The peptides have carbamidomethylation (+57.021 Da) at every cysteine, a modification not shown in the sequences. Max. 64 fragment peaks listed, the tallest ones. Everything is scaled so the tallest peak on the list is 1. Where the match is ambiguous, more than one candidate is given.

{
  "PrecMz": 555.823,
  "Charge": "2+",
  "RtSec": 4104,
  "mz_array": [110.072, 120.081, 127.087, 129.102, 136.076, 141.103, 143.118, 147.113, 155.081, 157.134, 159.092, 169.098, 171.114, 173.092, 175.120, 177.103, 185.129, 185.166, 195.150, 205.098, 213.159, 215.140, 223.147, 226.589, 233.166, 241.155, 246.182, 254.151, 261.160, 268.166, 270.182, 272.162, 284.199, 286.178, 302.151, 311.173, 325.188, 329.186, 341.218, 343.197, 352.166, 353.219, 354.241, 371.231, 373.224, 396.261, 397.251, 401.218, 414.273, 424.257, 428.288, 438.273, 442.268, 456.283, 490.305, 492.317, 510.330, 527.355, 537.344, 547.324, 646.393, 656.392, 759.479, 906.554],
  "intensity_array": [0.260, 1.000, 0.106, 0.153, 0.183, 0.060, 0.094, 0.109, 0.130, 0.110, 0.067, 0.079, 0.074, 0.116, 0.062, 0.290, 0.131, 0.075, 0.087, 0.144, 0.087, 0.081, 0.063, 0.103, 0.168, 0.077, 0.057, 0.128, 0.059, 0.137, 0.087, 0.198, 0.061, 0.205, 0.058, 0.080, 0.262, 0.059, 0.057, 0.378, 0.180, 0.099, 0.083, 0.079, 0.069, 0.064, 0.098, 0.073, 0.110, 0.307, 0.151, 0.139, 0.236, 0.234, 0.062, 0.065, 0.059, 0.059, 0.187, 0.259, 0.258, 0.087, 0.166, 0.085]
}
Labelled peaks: 147.113: y1 +K, 246.182: y2 +V, 490.305: y4 +PF, 547.324: y5 +G, 646.393: y6 +V, 759.479: y7 +L, 906.554: y8 +F, 205.098: b2 +GF, 352.166: b3 +F, 129.102: y1-H2O, 177.103: a2, 254.151: int(VGP), 270.182: int(LVG), 302.151: int(GPF), 401.218: int(VGPF), 120.081: imm(F)
Hits:
1) GFFLVGPFVK - 0.99
Modifications: none
Formula: C58H83N11O11
Monoisotopic mass: 1109.6274 Da
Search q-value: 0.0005
Observed mass: 1109.631 Da
Cleavage: one end was not made by the enzyme
Residues whose order the peaks leave open: G1-F2, P7-F8

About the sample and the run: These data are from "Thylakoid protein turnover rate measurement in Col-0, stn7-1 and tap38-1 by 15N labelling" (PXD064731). Species of origin: Arabidopsis thaliana. The study asks how state transitions affect thylakoid protein turnover in Arabidopsis. In vivo 15N labelling was used to measure turnover rates in wild type Col-0 and in stn7-1 and tap38-1 knockout mutants, which are locked in State I and State II respectively. Only two wild-type runs, at labelling time points T0 and T1, are present here. Sample conditions: strain: Col-0; genotype: wild type; treatment: 15N metabolic labelling. For digestion, trypsin was used. Data were collected with HCD fragmentation on Orbitrap Exploris 240.